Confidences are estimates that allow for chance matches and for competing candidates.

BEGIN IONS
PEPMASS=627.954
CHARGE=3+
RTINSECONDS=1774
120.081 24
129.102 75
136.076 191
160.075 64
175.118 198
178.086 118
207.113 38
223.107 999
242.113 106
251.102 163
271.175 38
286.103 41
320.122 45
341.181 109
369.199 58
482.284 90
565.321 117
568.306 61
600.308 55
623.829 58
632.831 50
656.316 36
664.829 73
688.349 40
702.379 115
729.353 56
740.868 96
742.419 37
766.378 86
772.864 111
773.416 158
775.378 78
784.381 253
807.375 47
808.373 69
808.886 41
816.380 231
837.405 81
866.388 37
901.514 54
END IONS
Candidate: SYSSEESFKAHM[Oxidation]LGHR
Match confidence: very high
Chemical formula: C80H120N24O27S | Theoretical neutral mass: 1880.8475 Da | Share of listed intensity explained: 78% | Backbone bonds with an ion: 10 of 15 | Source protein: Zinc finger protein 408 (ZNF408, Q9H9D4) | Position in protein: 389-404 | Taxon: Homo sapiens | Observed mass: 1880.840 Da
Peak assignments: F immonium (120.081), Y immonium (136.076), y_1+ (175.118), a_2+ (223.107), b_2+ (251.102), b_3-H2O+ (320.122), y_3+ (369.199), y_4+ (482.284), y_5-CH4SO+ (565.321), y_10-CH4SO++ (568.306), y_10++ (600.308), y_11-CH4SO++ (632.831), y_11-NH3++ (656.316), y_11++ (664.829), y_6-CH4SO+ (702.379), y_12++ (729.353), y_13-CH4SO++ (740.868), y_6+ (766.378), y_13++ (772.864), y_7-CH4SO+ (773.416), y_14-CH4SO++ (784.381), y_14-H2O++ (807.375), y_14++ (816.380), y_7+ (837.405), y_8-CH4SO+ (901.514)

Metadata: Source species: Homo sapiens. Digestion of the proteins employed trypsin. Ion dissociation was performed by HCD.